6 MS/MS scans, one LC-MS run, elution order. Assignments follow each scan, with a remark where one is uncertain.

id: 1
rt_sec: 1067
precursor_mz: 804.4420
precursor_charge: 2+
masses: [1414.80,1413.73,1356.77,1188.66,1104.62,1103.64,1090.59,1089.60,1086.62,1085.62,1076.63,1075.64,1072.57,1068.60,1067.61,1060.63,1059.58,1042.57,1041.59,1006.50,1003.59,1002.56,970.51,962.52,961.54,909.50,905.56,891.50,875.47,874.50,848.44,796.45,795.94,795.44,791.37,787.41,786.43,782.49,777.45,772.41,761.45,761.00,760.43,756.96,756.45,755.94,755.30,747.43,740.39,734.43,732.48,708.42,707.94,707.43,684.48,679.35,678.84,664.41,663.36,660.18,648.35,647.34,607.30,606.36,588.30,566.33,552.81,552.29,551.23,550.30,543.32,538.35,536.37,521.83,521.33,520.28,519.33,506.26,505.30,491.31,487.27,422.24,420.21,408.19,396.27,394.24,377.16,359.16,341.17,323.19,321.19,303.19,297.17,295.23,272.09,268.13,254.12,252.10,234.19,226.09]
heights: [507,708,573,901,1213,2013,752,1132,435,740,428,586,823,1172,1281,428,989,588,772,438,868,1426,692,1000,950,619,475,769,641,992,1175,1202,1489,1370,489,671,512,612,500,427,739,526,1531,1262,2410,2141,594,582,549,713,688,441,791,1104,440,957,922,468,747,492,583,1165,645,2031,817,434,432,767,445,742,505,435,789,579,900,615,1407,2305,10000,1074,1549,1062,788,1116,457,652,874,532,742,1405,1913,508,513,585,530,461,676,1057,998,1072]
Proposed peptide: PPGPAVQLNKTPSSSK, probability 0.99
Molecular formula: C70H118N20O23
Calculated mass: 1606.8679 Da
Order not shown by the fragments: P4-A5, S15-K16
Marked peaks: y2 +SK (234.19) | y3 +S (321.19) | y4 +S (408.19) | y5 +P (505.30) | y6 +T (606.36) | y7 +K (734.43) | y8 +N (848.44) | y9 +L (961.54) | y10 +Q (1089.60) | y11 +V (1188.66) | y14 +GPA (1413.73) | y14^2 (707.43) | y15^2 +P (755.94) | b3 +PPG (252.10) | b5 +PA (420.21) | b6 +V (519.33) | b7 +Q (647.34) | b8 +L (760.43) | b9 +N (874.50) | b10 +K (1002.56) | b11 +T (1103.64) | y3-18 (303.19) | y5-18 (487.27) | y6-18 (588.30) | y10-17 (1072.57) | b11-18 (1085.62) | a6 (491.31) | a8 (732.48) | a11 (1075.64) | y13^2 or b14-18^2 (678.84) | precursor-18^2 (795.44) | y5 isotope (506.26) | b6 isotope (520.28) | y6 isotope (607.30) | b7 isotope (648.35) | b9 isotope (875.47) | b10 isotope (1003.59) | y10 isotope (1090.59) | b11 isotope (1104.62) | y14 isotope (1414.80)

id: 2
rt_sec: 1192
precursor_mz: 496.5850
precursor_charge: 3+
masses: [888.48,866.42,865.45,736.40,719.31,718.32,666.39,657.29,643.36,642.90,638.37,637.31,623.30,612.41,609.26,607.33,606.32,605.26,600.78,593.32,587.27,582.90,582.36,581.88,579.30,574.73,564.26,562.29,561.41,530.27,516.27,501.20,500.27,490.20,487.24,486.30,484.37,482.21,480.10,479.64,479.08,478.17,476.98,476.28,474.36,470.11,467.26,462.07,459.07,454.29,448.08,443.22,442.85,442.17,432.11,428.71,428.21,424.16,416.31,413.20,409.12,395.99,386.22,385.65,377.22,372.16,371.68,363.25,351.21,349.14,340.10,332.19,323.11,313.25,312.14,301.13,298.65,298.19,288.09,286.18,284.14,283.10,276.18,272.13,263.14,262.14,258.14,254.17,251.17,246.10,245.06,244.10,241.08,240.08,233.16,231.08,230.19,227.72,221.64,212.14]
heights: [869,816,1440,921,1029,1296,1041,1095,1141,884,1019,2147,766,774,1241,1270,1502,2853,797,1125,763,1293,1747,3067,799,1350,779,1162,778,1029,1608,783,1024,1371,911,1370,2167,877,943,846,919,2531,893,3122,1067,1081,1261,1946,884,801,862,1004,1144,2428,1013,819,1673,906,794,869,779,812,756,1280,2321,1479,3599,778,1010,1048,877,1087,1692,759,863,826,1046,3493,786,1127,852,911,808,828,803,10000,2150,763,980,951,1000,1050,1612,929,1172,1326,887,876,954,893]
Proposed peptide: HGKHYFIEVN(deam)SR, probability 0.99
Molecular formula: C67H98N20O19
Calculated mass: 1486.7317 Da
Order not shown by the fragments: H1-K3, H4-Y5
Marked peaks: y2 +SR (262.14) | y3 +N(deam) (377.22) | y4 +V (476.28) | y5 +E (605.26) | y6 +I (718.32) | y7 +F (865.45) | b3 +HGK (323.11) | b5 +HY (623.30) | b6^2 +F (385.65) | b9^3 +IEV (371.68) | b11^2 +N(deam)S (657.29) | y2-18 (244.10) | y5-18 (587.27) | y7 isotope (866.42)

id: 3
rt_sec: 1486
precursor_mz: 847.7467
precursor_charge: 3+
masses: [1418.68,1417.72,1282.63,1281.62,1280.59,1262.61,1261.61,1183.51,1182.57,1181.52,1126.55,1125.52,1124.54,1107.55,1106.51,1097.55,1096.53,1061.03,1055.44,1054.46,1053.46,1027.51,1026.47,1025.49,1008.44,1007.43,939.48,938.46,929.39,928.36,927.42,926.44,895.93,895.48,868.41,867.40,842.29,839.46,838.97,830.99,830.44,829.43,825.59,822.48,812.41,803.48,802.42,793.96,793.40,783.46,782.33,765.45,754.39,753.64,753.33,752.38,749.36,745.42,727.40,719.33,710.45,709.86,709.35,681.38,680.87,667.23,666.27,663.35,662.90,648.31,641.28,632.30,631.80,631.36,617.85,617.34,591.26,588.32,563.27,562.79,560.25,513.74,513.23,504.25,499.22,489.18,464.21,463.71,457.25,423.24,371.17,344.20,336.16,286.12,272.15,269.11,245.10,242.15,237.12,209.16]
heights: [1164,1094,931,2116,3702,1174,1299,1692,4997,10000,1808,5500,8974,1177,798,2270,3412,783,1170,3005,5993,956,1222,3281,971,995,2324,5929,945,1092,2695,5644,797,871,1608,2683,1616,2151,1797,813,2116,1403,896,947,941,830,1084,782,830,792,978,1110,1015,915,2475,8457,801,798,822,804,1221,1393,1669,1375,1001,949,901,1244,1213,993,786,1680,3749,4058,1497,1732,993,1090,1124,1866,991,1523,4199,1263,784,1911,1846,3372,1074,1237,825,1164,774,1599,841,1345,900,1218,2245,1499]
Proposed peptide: ERHPGSFDVVHVKDAN(deam)GNSFATR, probability 0.90
Molecular formula: C109H165N35O36
Calculated mass: 2540.2156 Da
Order not shown by the fragments: E1-R2, P4-D8, G17-R23
Marked peaks: y7 (752.38) | y8 +N(deam) (867.40) | y9 +A (938.46) | y10 +D (1053.46) | y11 +K (1181.52) | y11^2 (591.26) | y12 +V (1280.59) | y12^2 (641.28) | y13 +H (1417.72) | y13^2 (709.35) | b2 +ER (286.12) | b3 +H (423.24) | b8 (926.44) | b8^2 (463.71) | b9 +V (1025.49) | b9^2 (513.23) | b10 +V (1124.54) | b10^2 (562.79) | b11 +H (1261.61) | b11^2 (631.36) | b12^2 +V (680.87) | b14^2 +KD (802.42) | b16^2 +AN(deam) (895.48) | b2-17 (269.11) | b5-17 (560.25) | b9-18 (1007.43) | b10-18 (1106.51) | b10-17 (1107.55) | a10 (1096.53) | b7-18 or b14-18^2 (793.40) | y7 isotope (753.33) | y8 isotope (868.41) | b8 isotope (927.42) | b9 isotope (1026.47) | y10 isotope (1054.46) | b10 isotope (1125.52) | y11 isotope (1182.57) | b11 isotope (1262.61) | y12 isotope (1281.62) | y13 isotope (1418.68)

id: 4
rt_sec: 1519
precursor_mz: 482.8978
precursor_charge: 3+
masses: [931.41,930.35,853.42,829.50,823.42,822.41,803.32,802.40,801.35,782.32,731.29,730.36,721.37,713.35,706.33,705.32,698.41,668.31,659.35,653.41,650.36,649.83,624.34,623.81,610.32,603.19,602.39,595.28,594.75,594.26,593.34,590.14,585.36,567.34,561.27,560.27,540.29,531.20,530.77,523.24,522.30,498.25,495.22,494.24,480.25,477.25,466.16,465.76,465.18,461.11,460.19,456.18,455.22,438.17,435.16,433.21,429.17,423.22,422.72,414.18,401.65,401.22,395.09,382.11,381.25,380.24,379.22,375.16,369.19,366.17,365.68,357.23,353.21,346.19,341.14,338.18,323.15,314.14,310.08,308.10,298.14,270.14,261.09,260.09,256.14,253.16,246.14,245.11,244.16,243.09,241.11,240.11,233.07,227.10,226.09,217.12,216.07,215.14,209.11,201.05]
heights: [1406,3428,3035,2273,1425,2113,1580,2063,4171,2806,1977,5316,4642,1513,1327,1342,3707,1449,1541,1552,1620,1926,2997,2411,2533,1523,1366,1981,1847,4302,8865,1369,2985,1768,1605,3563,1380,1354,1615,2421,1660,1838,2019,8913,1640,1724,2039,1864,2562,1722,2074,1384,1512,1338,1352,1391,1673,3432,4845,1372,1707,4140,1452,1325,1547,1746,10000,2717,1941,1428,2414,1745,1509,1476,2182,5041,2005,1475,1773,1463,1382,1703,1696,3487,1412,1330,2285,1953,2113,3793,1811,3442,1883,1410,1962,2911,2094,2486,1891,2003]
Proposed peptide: MQGSLEAHVN(deam)GFR, probability 0.90
Molecular formula: C61H95N19O20S
Calculated mass: 1445.6721 Da
Order not shown by the fragments: M1-Q2, G3-S4, G11-R13
Marked peaks: y3 +GFR (379.22) | y4 +N(deam) (494.24) | y5 +V (593.34) | y6 +H (730.36) | y6^2 (365.68) | y7 +A (801.35) | y7^2 (401.22) | y8 +E (930.35) | y8^2 (465.76) | y9^2 +L (522.30) | b2 +MQ (260.09) | b2-17 (243.09) | y3 isotope (380.24) | y4 isotope (495.22) | y6 isotope (731.29) | y7 isotope (802.40) | y8 isotope (931.41)

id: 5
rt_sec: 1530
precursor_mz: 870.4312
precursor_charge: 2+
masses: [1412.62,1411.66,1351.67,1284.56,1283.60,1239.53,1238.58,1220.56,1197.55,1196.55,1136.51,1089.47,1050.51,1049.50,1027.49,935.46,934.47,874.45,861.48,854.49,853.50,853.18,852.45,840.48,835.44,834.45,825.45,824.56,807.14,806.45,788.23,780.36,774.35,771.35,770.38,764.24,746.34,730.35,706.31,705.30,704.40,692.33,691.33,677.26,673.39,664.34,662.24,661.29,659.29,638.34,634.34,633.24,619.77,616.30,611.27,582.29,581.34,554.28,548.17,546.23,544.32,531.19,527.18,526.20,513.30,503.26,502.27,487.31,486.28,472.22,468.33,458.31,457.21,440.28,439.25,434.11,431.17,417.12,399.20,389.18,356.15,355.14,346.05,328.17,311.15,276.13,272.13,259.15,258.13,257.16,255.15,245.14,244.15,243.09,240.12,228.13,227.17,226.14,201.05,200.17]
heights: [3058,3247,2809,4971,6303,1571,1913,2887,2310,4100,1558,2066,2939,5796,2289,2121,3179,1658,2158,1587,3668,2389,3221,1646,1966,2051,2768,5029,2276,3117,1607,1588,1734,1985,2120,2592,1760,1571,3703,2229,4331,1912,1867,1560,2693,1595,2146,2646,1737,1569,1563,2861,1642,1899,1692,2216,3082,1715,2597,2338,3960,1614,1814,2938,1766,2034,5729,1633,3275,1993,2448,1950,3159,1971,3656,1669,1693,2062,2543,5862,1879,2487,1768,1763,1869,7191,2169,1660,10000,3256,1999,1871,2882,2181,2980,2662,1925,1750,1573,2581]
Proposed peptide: EAKKSFN(deam)DDAMLIEK, probability 0.98
Molecular formula: C75H122N18O27S
Calculated mass: 1738.8448 Da
Order not shown by the fragments: E1-A2, A10-M11, E14-K15
Marked peaks: y2 +EK (276.13) | y3 +I (389.18) | y4 +L (502.27) | y6 +AM (704.40) | y8 +DD (934.47) | y9 +N(deam) (1049.50) | y10 +F (1196.55) | y11 +S (1283.60) | y12 +K (1411.66) | y12^2 (706.31) | y13^2 +K (770.38) | b2 +EA (201.05) | b4 +KK (457.21) | b5 +S (544.32) | b6 +F (691.33) | b7 +N(deam) (806.45) | b11 (1238.58) | b12 +L (1351.67) | y2-18 (258.13) | y5-17 (616.30) | b3-18 (311.15) | b4-18 (439.25) | b5-18 (526.20) | b6-18 (673.39) | b10-18 (1089.47) | b11-18 (1220.56) | y5 or y11-18^2 (633.24) | precursor-18^2 (861.48) | y4 isotope (503.26) | y6 isotope (705.30) | y8 isotope (935.46) | y9 isotope (1050.51) | y10 isotope (1197.55) | b11 isotope (1239.53) | y11 isotope (1284.56) | y12 isotope (1412.62)

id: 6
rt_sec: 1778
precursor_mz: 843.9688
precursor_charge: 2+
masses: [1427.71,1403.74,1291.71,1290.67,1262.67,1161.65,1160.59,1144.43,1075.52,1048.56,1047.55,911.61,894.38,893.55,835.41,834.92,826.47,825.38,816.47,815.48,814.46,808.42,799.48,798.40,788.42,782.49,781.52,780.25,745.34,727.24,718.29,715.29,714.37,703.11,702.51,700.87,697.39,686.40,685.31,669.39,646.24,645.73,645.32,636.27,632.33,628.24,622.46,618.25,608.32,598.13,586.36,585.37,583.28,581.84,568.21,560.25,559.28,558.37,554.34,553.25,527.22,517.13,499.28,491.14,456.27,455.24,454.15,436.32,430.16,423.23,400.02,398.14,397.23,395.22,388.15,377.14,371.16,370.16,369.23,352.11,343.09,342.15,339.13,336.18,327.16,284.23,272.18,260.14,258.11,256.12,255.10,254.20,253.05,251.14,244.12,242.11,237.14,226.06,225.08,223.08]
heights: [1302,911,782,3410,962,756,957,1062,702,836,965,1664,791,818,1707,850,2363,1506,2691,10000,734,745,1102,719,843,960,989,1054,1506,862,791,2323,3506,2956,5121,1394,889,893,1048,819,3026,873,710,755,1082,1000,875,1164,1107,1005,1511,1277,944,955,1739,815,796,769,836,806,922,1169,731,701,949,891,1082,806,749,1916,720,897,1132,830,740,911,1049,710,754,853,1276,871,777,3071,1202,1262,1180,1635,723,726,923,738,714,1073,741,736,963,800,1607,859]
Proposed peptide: ALVNQ(deam)LHERVEHIK, probability 0.50; ALVNQLHER(cit)VEHIK, probability 0.15; ALVN(deam)QLHERVEHIK, probability 0.10
The peaks do not settle the modification site.
Marked peaks (first sequence): y2 +IK (260.14) | y3 +H (397.23) | y6 +RVE (781.52) | y8 +HE (1047.55) | y9 +L (1160.59) | y10^2 +Q(deam) (645.32) | y11 +N (1403.74) | y11^2 (702.51) | y13^2 +LV (808.42) | b3 +ALV (284.23) | b5 +NQ(deam) (527.22) | b11 (1290.67) | b11^2 (646.24) | b12 +H (1427.71) | b12^2 (714.37) | y2-18 (242.11) | y5-17 (608.32) | b6-18 (622.46) | a5 (499.28) | precursor-18^2 (834.92) | b11 isotope (1291.71)

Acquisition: Derived from Homo sapiens. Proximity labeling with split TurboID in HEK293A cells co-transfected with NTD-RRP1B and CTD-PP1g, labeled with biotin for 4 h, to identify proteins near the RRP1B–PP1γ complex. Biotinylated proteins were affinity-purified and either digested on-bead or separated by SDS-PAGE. Recorded for this sample: strain: HEK293A; material: cells; genotype: co-transfected NTD-RRP1B and CTD-PP1g split TurboID; treatment: biotin labeling; time: 4 h biotin labeling; extract: streptavidin affinity purification, on-bead digestion. Protein cleavage by trypsin. The peptide ions were fragmented by HCD; the mass spectrometer was LTQ Orbitrap. Fragment masses are of low resolution, good to about 0.5 m/z.